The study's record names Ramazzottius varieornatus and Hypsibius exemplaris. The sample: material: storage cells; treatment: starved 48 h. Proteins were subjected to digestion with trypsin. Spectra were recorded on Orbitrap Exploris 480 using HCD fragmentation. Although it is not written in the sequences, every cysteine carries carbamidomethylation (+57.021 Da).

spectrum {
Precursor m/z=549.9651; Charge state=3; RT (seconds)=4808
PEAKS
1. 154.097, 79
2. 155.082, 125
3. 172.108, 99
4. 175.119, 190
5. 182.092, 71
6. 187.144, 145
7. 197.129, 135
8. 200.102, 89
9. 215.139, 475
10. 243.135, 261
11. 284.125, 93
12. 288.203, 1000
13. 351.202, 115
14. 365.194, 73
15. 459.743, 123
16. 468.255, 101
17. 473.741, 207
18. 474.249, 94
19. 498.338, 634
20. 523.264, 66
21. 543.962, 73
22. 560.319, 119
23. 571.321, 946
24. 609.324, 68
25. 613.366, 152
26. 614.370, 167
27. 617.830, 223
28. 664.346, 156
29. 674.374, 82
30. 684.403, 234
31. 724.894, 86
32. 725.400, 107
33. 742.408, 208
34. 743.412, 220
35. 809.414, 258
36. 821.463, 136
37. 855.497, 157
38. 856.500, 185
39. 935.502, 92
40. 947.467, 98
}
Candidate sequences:
* QATIDALNHLPADLR: 99%
Precursor error: -0.3 ppm
Share of listed intensity explained: 67%
Backbone bonds with an ion: 10 of 14
Organism: Ramazzottius varieornatus
Observed mass: 1646.873 Da
Peak assignments: a2 = 172.11, y1 = 175.12, b2-H2O = 182.09, int TI-CO = 187.14, int TI-H2O = 197.13, b2 = 200.10, int TI = 215.14, b3-NH3 = 284.13, y2 = 288.20, int LNH = 365.19, y8-NH3 2+ = 459.74, y8 2+ = 468.26, b9-H2O 2+ = 473.74, precursor-H2O 3+ = 543.96, y10 2+ = 560.32, y5 = 571.32, y11-NH3 2+ = 609.32, y11 2+ = 617.83, y12 2+ = 674.37, y6 = 684.40, y13 2+ = 724.89, y13 2+ isotope = 725.40, b8-H2O = 809.41, y7 = 821.46, y8 = 935.50, b9-NH3 = 947.47